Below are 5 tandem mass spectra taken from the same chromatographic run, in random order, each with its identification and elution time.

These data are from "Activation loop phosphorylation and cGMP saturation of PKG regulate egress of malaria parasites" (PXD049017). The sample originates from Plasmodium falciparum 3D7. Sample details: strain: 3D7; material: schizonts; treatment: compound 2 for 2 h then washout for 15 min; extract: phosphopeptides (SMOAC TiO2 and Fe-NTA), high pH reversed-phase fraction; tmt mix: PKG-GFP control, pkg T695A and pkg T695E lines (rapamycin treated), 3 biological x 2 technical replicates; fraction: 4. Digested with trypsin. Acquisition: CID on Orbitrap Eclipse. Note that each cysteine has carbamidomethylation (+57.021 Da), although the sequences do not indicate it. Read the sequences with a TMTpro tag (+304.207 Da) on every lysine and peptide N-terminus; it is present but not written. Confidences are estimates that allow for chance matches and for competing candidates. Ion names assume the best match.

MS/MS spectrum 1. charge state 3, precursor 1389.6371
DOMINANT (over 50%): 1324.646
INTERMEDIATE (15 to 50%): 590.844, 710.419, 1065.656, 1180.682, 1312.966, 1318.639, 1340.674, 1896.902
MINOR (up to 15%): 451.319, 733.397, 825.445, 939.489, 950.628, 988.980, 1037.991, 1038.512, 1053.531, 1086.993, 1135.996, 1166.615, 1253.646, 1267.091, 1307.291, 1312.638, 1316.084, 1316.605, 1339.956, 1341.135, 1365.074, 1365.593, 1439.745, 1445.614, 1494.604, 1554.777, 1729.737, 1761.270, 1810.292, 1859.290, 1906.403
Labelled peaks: 451.319 y1 | 710.419 y3 | 825.445 y4 | 939.489 y5 | 1053.531 y6 | 1166.615 y7 | 1253.646 y8 | 1340.674 y9 | 1439.745 y10 | 1554.777 y11 | 1896.902 y15 | 950.628 b3 | 1065.656 b4 | 1180.682 b5 | 590.844 b5++ | 733.397 b8++ | 1135.996 b14++
Likeliest peptide: NVKDDGNNS(+79.97)S(+79.97)ENEVGGNNDVSSLNNDCVK
Posterior probability: 99%
Retention time: 79.8 min

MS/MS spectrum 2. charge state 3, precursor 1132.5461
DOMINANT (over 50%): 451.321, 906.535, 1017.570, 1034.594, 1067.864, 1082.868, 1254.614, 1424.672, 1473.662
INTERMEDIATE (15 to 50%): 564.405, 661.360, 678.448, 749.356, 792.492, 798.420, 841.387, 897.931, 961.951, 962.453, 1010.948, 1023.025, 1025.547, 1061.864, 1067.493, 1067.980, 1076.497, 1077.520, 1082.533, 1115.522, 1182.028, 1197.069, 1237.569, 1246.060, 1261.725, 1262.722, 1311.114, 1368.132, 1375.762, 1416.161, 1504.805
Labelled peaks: 451.321 y1 | 564.405 y2 | 678.448 y3 | 792.492 y4 | 906.535 y5 | 1034.594 y6 | 1261.725 y8 | 1375.762 y9 | 1504.805 y10 | 1368.132 y20++ | 661.360 b3 | 798.420 b4 | 1025.547 b6 | 1254.614 b8 | 749.356 b10++ | 1010.948 b14++ | 1017.570 y6-NH3 | 961.951 b14-H3PO4++ | 962.453 b14-H3PO4++ isotope | 1262.722 y8 isotope
Likeliest peptide: NNQHNLNDNES(+79.97)NLENNIQNNNIK
Posterior probability: 99%
Retention time: 66.2 min

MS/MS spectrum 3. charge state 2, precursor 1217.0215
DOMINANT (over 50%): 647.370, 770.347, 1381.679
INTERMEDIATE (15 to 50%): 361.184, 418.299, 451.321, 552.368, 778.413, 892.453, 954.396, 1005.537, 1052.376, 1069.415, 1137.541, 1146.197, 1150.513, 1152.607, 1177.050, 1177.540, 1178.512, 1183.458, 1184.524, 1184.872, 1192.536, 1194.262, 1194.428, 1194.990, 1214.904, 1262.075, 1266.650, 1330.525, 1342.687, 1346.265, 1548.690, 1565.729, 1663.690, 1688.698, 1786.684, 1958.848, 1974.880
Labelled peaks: 361.184 y3 | 770.347 y6 | 1052.376 y8 | 1786.684 y14 | 418.299 b1 | 647.370 b3 | 778.413 b4 | 892.453 b5 | 1005.537 b6 | 1152.607 b7 | 1266.650 b8 | 1381.679 b9 | 1663.690 b11 | 954.396 y8-H3PO4 | 1069.415 y9-H3PO4 | 1183.458 y10-H3PO4 | 1330.525 y11-H3PO4 | 1688.698 y14-H3PO4 | 1565.729 b11-H3PO4 | 1974.880 b14-H3PO4
Likeliest peptide: INDMNLFNDS(+79.97)DFFDEGR
Posterior probability: 99%
Retention time: 147.3 min

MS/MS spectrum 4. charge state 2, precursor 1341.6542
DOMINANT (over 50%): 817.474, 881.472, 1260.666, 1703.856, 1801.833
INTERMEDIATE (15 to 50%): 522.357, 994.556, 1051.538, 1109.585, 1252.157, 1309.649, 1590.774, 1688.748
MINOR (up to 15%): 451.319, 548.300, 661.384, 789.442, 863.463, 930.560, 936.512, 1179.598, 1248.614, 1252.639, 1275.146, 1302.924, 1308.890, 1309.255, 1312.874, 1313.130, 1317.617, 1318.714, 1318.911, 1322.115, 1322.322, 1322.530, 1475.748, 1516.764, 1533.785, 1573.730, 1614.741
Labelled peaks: 451.319 y1 | 522.357 y2 | 881.472 y5 | 994.556 y6 | 1109.585 y7 | 548.300 b2 | 661.384 b3 | 789.442 b4 | 936.512 b5 | 1051.538 b6 | 1179.598 b7 | 1573.730 b10 | 1688.748 b11 | 1801.833 b12 | 817.474 y5-CH4SO | 863.463 y5-H2O | 930.560 y6-CH4SO | 1533.785 y11-H3PO4 | 1614.741 y11-NH3 | 1248.614 b8-H3PO4 | 1475.748 b10-H3PO4 | 1590.774 b11-H3PO4 | 1703.856 b12-H3PO4 | 1309.649 prec-CH4SO++
Likeliest peptide: NEIQFDQS(+79.97)NIDIPM(+15.99)DAK
Posterior probability: 99%
Retention time: 104.0 min

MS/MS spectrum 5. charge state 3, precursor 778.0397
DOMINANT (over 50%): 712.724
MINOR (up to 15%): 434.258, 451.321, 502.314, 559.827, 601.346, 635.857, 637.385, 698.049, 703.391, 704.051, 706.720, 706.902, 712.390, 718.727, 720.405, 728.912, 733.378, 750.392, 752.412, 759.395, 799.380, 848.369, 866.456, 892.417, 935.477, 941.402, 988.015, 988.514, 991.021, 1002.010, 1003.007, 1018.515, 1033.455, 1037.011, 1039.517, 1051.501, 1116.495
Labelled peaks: 451.321 y1 | 637.385 y3 | 752.412 y4 | 866.456 y5 | 1033.455 y6 | 434.258 b1 | 502.314 b3++ | 559.827 b4++ | 848.369 b8++ | 941.402 b10++ | 935.477 y6-H3PO4 | 1116.495 y7-H3PO4 | 601.346 b5-H3PO4++ | 799.380 b8-H3PO4++ | 892.417 b10-H3PO4++
Likeliest peptide: EKHDT(+79.97)S(+79.97)NDGEK
Posterior probability: 99%
Retention time: 35.0 min